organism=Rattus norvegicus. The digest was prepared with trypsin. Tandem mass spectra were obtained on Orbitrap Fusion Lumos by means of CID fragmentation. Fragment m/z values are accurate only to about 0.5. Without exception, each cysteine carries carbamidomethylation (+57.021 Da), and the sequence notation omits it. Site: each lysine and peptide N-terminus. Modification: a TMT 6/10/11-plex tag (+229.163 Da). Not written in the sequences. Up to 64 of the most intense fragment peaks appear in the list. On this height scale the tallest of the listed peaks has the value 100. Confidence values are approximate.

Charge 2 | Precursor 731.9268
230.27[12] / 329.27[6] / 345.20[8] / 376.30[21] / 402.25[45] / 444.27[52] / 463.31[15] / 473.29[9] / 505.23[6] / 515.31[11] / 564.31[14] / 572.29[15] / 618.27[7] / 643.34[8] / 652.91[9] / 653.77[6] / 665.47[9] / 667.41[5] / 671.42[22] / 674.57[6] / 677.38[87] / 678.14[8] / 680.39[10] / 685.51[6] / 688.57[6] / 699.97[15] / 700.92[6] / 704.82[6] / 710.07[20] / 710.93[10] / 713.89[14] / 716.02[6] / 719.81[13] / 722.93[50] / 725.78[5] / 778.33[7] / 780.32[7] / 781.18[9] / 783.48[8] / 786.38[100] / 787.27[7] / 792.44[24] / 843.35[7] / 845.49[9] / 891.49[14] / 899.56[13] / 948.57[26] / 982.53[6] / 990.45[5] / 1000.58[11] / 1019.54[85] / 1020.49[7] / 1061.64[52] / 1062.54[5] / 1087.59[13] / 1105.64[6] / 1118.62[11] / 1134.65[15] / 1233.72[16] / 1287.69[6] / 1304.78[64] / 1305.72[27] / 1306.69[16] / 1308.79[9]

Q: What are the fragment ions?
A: y_1+ (376.30); y_2+ (463.31); y_3+ (564.31); y_4+ (677.38); y_5+ (792.44); y_6+ (891.49); y_7+ (948.57); y_8+ (1061.64); b_2+ (402.25); b_3+ (515.31); b_4+ (572.29); b_5+ (671.42); b_6+ (786.38); b_7+ (899.56); b_8+ (1000.58); b_9+ (1087.59); b_8-H2O+ (982.53); parent-H2O++ (722.93); b_6+ 13C (787.27); y_8+ 13C (1062.54)

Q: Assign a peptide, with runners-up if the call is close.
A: GDLGVDLTSK, 99%

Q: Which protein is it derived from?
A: Electron transfer flavoprotein subunit beta (Etfb, Q68FU3), residues 212 to 221.

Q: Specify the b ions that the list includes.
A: b2, b3, b4, b5, b6, b7, b8 and b9.

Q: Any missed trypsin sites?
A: No site was missed.